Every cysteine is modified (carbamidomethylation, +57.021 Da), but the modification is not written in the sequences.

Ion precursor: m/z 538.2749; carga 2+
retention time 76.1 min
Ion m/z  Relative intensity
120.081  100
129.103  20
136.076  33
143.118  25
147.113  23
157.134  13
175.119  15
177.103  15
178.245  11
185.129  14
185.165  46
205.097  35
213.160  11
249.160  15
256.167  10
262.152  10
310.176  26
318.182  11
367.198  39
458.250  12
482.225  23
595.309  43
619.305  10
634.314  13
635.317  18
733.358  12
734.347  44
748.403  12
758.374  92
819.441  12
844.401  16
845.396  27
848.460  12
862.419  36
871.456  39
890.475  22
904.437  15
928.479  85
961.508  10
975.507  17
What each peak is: 120.081 -> Imm-F; 129.103 -> y1-H2O; 136.076 -> Imm-Y; 147.113 -> y1; 177.103 -> a2; 205.097 -> b2; 310.176 -> y2; 318.182 -> b3; 367.198 -> y3; 482.225 -> y4; 595.309 -> y5; 758.374 -> y6; 871.456 -> y7; 928.479 -> y8
Assignment: FGLYLDGYK, 99%
Modified residues: none | Molecular formula: C53H74N10O14 | Calculated mass: 1074.5386 Da | Explained intensity: 56% | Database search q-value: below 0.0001 | Precursor neutral mass: 1074.535 Da | Order taken from the database: none

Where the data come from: Taxon: Moorella thermoacetica ATCC 39073. Digestion of the proteins employed trypsin. Fragmentation was carried out by HCD, with Orbitrap Fusion Lumos as the instrument.